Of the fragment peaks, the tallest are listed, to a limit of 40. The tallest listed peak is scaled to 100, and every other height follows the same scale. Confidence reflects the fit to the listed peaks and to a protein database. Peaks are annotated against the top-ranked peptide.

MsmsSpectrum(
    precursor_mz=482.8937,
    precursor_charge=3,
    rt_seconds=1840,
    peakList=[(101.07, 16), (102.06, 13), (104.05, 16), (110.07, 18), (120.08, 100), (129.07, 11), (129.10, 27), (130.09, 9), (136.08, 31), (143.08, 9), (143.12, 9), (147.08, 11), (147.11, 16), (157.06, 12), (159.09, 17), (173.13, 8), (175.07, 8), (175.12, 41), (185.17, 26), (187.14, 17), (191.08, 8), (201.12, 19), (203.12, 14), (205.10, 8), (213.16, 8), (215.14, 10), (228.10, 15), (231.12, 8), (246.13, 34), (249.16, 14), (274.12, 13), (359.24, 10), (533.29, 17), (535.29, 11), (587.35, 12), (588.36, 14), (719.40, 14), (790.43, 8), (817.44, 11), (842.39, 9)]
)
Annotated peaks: 175.12 y1, 842.39 y7, 274.12 b2, 246.13 a2, 104.05 immonium M, 110.07 immonium H, 120.08 immonium F
Peptide matches:
* C(cam)IMVTPDGNFHR [fairly confident]
Mass error: +3.4 ppm
Bonds covered: 3 of 11
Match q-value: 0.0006
Order not shown by the fragments: C1-I2, M3-T5, P6-H11

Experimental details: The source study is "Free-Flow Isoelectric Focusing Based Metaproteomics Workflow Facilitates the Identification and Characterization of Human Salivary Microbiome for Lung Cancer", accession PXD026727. A metaproteomics workflow combining differential centrifugation, filtration and free-flow isoelectric focusing (FFIEF) was developed to reduce host interference and enrich low-abundant bacteria in saliva. Pooled saliva microbiome samples from healthy subjects and lung cancer patients were fractionated into 8 FFIEF fractions and compared to characterise lung cancer-associated bacteria and functions. Saliva pellets cleaned by differential centrifugation and 5 µm filtration, FFIEF fractionated into 8 pooled fractions, SDS/urea lysis, FASP trypsin digestion; EASY-nLC 1000 with Q Exactive Plus, 120 min gradient, positive mode, top-20 DDA. Digest: trypsin. Note that the data were acquired on Q Exactive Plus with HCD fragmentation.